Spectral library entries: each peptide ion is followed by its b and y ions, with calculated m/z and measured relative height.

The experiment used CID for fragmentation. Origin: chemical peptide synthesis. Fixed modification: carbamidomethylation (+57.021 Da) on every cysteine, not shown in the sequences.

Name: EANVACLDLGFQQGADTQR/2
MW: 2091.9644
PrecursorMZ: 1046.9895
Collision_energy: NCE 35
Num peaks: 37
303.178 1 y2
315.130 2 b3
404.225 14 y3
414.198 2 b4
485.235 6 b5
519.252 17 y4
554.263 1 y10++
590.289 7 y5
645.266 3 b6
647.311 42 y6
668.318 2 y12++
758.350 18 b7
775.369 28 y7
804.875 5 y14++
840.394 13 y15++
873.377 12 b8
889.928 4 y16++
903.428 37 y8
946.950 9 y17++
982.468 7 y18++
986.461 30 b9
1050.496 1 y9
1107.518 100 y10
1190.551 17 b11
1220.602 38 y11
1318.610 19 b12
1335.629 46 y12
1446.668 21 b13
1448.713 27 y13
1503.690 5 b14
1574.727 11 b15
1608.744 28 y14
1679.781 21 y15
1689.754 4 b16
1778.849 1 y16
1790.801 2 b17
1918.860 6 b18

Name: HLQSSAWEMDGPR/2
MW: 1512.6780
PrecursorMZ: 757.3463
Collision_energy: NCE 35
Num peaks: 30
251.150 31 b2
272.172 4 y2
329.193 56 y3
379.209 7 b3
444.220 5 y4
466.241 7 b4
470.220 2 b8++
481.213 5 y8++
553.273 12 b5
568.245 3 y10++
575.261 12 y5
593.253 6 b10++
621.764 8 b11++
624.310 26 b6
632.275 7 y11++
670.290 9 b12++
688.817 8 y12++
704.303 27 y6
810.389 7 b7
890.383 30 y7
939.432 12 b8
961.420 26 y8
1048.452 16 y9
1070.472 8 b9
1135.484 61 y10
1185.499 63 b10
1242.521 6 b11
1263.542 100 y11
1339.574 10 b12
1376.626 11 y12

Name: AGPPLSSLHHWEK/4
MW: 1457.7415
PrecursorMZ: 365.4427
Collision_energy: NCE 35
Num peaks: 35
129.066 9 b2
147.113 1 y1
200.436 1 y4+++
226.119 1 b3
231.621 1 y3++
246.122 1 y5+++
276.155 1 y2
283.817 1 y6+++
300.150 3 y4++
312.828 2 y7+++
323.171 11 b4
333.179 1 b10+++
341.838 4 y8+++
368.680 1 y5++
379.533 1 y9+++
395.205 1 b11+++
411.884 4 y10+++
425.222 4 y6++
430.735 1 b9++
436.255 4 b5
438.219 100 b12+++
444.235 52 y11+++
462.235 1 y3
463.242 6 y12+++
468.738 12 y7++
499.264 1 b10++
512.254 33 y8++
523.287 1 b6
568.796 1 y9++
599.294 1 y4
610.320 1 b7
617.322 3 y10++
656.825 1 b12++
665.849 1 y11++
736.353 1 y5

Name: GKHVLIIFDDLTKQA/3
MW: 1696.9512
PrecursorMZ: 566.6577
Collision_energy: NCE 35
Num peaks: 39
173.608 1 y3++
186.124 2 b2
218.114 5 y2
224.132 1 y4++
268.171 2 b5++
280.674 1 y5++
323.183 1 b3
324.713 3 b6++
338.187 2 y6++
346.208 6 y3
381.255 26 b7++
422.251 5 b4
447.256 16 y4
454.789 24 b8++
469.235 14 y8++
512.303 42 b9++
525.777 15 y9++
535.335 35 b5
560.340 9 y5
569.816 1 b10++
582.319 1 y10++
626.358 32 b11++
648.419 16 b6
675.367 16 y6
676.882 20 b12++
688.395 7 y12++
740.930 100 b13++
756.925 9 y13++
761.503 16 b7
790.394 16 y7
804.959 52 b14++
908.572 3 b8
937.463 8 y8
1023.599 1 b9
1050.547 2 y9
1138.625 1 b10
1163.631 1 y10
1251.710 1 b11
1352.757 1 b12

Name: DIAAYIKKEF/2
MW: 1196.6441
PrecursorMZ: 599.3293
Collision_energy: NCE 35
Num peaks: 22
229.118 31 b2
295.129 7 y2
300.155 23 b3
371.193 18 b4
388.221 3 b7++
414.237 17 y6++
423.224 28 y3
449.755 30 y7++
452.269 11 b8++
516.790 100 b9++
534.256 36 b5
541.816 69 y9++
551.319 46 y4
647.340 19 b6
664.403 52 y5
775.435 11 b7
827.466 73 y6
898.503 49 y7
903.530 33 b8
969.540 41 y8
1032.572 28 b9
1082.625 1 y9

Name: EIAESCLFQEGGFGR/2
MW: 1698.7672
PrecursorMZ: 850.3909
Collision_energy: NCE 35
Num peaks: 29
243.134 1 b2
314.171 2 b3
379.209 15 y3
436.230 19 y4
443.214 6 b4
449.214 1 y8++
493.252 73 y5
530.246 4 b5
585.772 2 y10++
622.294 79 y6
629.288 10 y11++
690.276 10 b6
693.809 7 y12++
729.328 44 y13++
750.353 96 y7
803.360 26 b7
897.421 100 y8
950.429 29 b8
1010.505 41 y9
1078.487 26 b9
1170.536 39 y10
1207.530 31 b10
1257.568 71 y11
1264.551 10 b11
1321.573 10 b12
1386.611 16 y12
1457.648 12 y13
1468.641 18 b13
1525.663 5 b14

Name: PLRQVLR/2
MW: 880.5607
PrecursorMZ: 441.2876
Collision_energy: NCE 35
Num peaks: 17
175.119 61 y1
211.144 9 b2
248.156 1 b4++
258.169 1 y4++
288.203 8 y2
297.690 10 b5++
336.219 17 y5++
354.232 6 b6++
367.245 17 b3
387.271 9 y3
392.761 13 y6++
495.304 6 b4
515.330 38 y4
594.372 25 b5
671.431 4 y5
707.456 100 b6
784.515 1 y6

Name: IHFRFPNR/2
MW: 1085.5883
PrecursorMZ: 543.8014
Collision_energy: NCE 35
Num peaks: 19
175.119 37 y1
251.150 100 b2
267.145 3 y4++
289.162 4 y2
345.196 5 y5++
351.198 3 b5++
386.215 35 y3
398.219 42 b3
418.730 33 y6++
456.746 8 b7++
487.259 39 y7++
533.283 72 y4
554.320 29 b4
689.384 6 y5
701.388 23 b5
798.441 3 b6
836.453 18 y6
912.484 90 b7
973.511 1 y7

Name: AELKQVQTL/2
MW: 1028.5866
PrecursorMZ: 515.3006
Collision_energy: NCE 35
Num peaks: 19
201.087 15 b2
233.150 46 y2
314.171 6 b3
335.200 1 b6++
361.208 18 y3
399.229 10 b7++
415.261 7 y7++
442.266 7 b4
449.753 100 b8++
460.277 4 y4
479.782 1 y8++
570.325 7 b5
588.335 4 y5
669.393 31 b6
716.430 16 y6
797.452 93 b7
829.514 24 y7
898.499 8 b8
958.557 1 y8

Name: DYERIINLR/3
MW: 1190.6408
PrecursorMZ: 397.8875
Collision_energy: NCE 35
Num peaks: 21
175.119 5 y1
201.627 1 y3++
258.169 3 y4++
279.098 15 b2
282.624 3 b4++
288.203 3 y2
314.711 1 y5++
339.166 6 b5++
392.761 8 y6++
402.246 14 y3
408.140 1 b3
452.730 1 b7++
457.283 100 y7++
509.272 1 b8++
515.330 6 y4
538.814 2 y8++
564.241 4 b4
628.414 1 y5
677.325 9 b5
790.409 1 b6
904.452 1 b7

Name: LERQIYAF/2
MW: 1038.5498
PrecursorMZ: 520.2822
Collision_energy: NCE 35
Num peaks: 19
166.086 36 y1
237.123 47 y2
243.134 5 b2
264.150 1 b4++
320.692 1 b5++
399.219 8 y6++
399.235 8 b3
400.187 28 y3
402.224 10 b6++
437.743 95 b7++
463.740 1 y7++
513.271 1 y4
527.294 5 b4
640.378 62 b5
641.329 19 y5
797.430 12 y6
803.441 100 b6
874.478 98 b7
926.473 1 y7

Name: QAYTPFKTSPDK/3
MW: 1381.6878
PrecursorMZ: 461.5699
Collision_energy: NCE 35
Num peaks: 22
147.113 7 y1
180.100 1 y3++
200.103 3 b2
262.140 2 y2
274.140 1 y5++
338.187 2 y6++
359.193 18 y3
363.166 2 b3
446.225 14 y4
460.248 1 y8++
510.772 100 y9++
547.272 23 y5
561.267 2 b5
561.285 2 b10++
592.303 81 y10++
618.798 12 b11++
627.822 7 y11++
675.367 19 y6
708.335 1 b6
822.436 7 y7
919.488 1 y8
1024.510 1 b9

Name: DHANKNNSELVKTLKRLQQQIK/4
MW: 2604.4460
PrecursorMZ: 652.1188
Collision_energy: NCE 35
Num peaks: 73
227.442 2 b6+++
253.093 18 b2
260.197 5 y2
265.456 1 b7+++
294.467 1 b8+++
305.191 2 y7+++
322.690 2 y5++
324.130 8 b3
337.481 1 b9+++
340.659 1 b6++
375.176 1 b10+++
379.232 1 y6++
388.255 1 y3
397.681 3 b7++
408.199 2 b11+++
419.266 3 y10+++
438.173 5 b4
441.197 3 b8++
457.283 4 y7++
461.965 7 y11+++
494.987 8 y12+++
505.718 5 b9++
516.314 2 y4
521.330 8 y8++
522.274 6 b14+++
532.682 19 y13+++
562.260 11 b10++
564.972 6 b15+++
566.268 8 b5
575.696 17 y14+++
577.872 12 y9++
611.794 13 b11++
617.006 16 b16+++
628.396 28 y10++
642.721 45 y16+++
654.701 1 b17+++
680.311 5 b6
680.736 13 y17+++
692.443 44 y11++
697.387 7 b18+++
723.434 21 y18+++
726.365 6 b13++
740.073 7 b19+++
741.978 45 y12++
757.457 11 y6
761.448 43 y19+++
782.759 23 b20+++
782.908 23 b14++
785.127 100 y20+++
794.354 11 b7
798.520 40 y13++
820.454 43 b21+++
846.955 7 b15++
881.386 5 b8
906.557 16 y15++
913.558 13 y7
925.006 2 b16++
963.578 8 y16++
981.548 2 b17++
1010.429 4 b9
1020.600 19 y17++
1041.653 1 y8
1045.577 1 b18++
1109.606 1 b19++
1123.513 1 b10
1141.669 1 y19++
1154.737 2 y9
1173.635 1 b20++
1222.581 2 b11
1245.717 1 y21++
1255.784 1 y10
1350.676 1 b12
1383.879 1 y11